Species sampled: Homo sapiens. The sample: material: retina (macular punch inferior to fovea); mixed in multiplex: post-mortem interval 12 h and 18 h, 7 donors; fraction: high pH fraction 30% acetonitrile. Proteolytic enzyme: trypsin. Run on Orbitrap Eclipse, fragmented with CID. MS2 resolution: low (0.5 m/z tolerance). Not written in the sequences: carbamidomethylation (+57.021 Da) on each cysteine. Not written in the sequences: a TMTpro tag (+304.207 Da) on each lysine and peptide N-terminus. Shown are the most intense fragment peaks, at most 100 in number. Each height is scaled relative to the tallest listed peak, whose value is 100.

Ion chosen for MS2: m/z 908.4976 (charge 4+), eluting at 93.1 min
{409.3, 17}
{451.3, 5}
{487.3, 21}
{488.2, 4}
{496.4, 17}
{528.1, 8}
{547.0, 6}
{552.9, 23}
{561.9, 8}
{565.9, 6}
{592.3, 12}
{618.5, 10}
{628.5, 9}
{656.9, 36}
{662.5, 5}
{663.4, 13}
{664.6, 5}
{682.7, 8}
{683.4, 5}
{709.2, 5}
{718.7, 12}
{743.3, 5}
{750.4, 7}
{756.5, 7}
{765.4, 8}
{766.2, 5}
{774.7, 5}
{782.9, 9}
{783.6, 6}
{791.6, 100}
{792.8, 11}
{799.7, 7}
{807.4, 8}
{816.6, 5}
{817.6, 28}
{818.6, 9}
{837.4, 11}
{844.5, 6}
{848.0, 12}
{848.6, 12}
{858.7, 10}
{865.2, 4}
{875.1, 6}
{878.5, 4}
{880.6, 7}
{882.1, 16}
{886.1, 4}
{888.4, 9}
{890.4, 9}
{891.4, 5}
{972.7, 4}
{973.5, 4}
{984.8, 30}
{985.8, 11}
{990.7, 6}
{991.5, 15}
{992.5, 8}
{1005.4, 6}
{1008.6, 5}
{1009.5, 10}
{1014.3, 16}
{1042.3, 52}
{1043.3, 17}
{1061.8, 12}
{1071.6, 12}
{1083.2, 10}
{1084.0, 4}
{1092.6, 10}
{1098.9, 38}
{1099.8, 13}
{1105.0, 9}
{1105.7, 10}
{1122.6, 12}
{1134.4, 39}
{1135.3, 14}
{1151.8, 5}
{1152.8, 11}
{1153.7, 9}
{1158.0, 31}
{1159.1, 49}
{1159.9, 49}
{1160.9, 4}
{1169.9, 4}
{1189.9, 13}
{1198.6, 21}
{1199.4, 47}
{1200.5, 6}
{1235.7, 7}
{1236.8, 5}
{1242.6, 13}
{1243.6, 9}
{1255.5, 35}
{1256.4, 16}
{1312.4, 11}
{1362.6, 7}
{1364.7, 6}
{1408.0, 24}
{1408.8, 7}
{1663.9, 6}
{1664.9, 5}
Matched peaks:
817.6,y4
409.3,y4^2
565.9,y7^2
791.6,y11^2
848.0,y12^2
984.8,y14^2
656.9,y14^3
1042.3,y15^2
1098.9,y16^2
1134.4,y17^2
1198.6,y18^2
1255.5,y19^2
837.4,y19^3
1362.6,y21^2
1014.3,y25^3
1071.6,y27^3
592.3,b3
663.4,b4
750.4,b5
807.4,b6
1009.5,b8
1235.7,b10
1364.7,b11
1663.9,b14
1408.0,b24^2
1083.2,b25^3
1189.9,y18-H2O^2
890.4,b7-H2O
991.5,b8-H2O
1122.6,b9 or b19^2
818.6,y4+i
1236.8,b10+i
1664.9,b14+i
Best match: DGN(+0.98)ASGTTLLEALDCILPPTRPTDKPLR
Estimated probability: 0.95
Other candidates: n/a
Elemental formula: C145[13C]14H266N38[15N]4O51S
Share of listed intensity explained: 47%
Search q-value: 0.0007
Neutral mass: 3629.961 Da
Stretches of unproven order: G2-N3, C15-I16, P18-R21, P22-D24, P26-R28